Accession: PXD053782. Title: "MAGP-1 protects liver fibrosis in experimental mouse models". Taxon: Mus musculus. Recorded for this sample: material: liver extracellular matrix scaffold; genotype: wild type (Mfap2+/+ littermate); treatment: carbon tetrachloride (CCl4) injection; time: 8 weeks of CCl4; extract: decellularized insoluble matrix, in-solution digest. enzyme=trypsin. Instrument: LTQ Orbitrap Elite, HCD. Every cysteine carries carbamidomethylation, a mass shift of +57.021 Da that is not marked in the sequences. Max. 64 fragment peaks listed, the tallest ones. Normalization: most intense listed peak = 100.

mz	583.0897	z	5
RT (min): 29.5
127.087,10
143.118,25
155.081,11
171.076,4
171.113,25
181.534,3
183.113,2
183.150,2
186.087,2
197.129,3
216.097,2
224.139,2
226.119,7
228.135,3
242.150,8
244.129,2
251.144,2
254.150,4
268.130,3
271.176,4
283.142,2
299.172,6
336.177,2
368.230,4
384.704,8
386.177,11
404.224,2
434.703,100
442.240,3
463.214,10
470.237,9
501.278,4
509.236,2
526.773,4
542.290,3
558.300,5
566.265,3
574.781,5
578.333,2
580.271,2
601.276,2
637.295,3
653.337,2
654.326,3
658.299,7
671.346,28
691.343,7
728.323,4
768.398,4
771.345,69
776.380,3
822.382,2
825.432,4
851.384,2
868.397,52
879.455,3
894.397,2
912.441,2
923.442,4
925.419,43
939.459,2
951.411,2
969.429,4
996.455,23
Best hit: not identified